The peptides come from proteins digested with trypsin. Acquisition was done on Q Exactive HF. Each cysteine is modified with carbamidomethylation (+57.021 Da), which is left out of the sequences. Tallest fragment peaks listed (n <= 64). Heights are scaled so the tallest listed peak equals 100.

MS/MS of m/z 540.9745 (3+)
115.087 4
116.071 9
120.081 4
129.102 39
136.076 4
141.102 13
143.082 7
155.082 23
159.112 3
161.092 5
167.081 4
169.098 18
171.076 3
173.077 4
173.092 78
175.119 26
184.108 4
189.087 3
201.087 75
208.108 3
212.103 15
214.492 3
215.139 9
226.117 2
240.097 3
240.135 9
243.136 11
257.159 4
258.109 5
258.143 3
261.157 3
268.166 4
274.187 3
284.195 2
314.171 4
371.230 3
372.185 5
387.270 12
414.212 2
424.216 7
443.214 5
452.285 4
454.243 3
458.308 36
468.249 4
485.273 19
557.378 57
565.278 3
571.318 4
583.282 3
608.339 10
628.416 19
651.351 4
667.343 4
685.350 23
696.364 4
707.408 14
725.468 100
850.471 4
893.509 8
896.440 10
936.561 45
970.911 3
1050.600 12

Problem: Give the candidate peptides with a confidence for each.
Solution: AELEKNPNPAVALVR
Certainty: confident

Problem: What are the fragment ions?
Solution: 725.47 (y7) | 173.09 (a2) | 201.09 (b2) | 557.38 (y5) | 936.56 (y9) | 458.31 (y4) | 175.12 (y1) | 685.35 (b6) | 628.42 (y6) | 485.27 (int. LEKN) | 169.10 (int. PA) | 212.10 (int. NP) | 141.10 (int. PA-CO) | 1050.60 (y10) | 387.27 (y3) | 243.14 (int. EL) | 896.44 (b8) | 215.14 (int. EL-CO) | 240.14 (int. EK-H2O) | 372.19 (int. EKN) | 443.21 (b4) | 268.17 (int. PAV) | 314.17 (b3) | 667.34 (b6-H2O) | 257.16 (y2-NH3) | 184.11 (int. NP-CO) | 452.29 (int. PAVAL) | 258.14 (int. EK) | 274.19 (y2) | 454.24 (int. KNPN) | 371.23 (int. LEK) | 284.20 (int. VAL)

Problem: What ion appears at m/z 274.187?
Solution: m/z 274.187 is labelled y2, which refers to the last 2 residues (VR), charge 1+.

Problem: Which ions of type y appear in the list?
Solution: y1, y2, y3, y4, y5, y6, y7, y9 and y10.

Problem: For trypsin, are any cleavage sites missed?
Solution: Number missed: 1, directly after K5.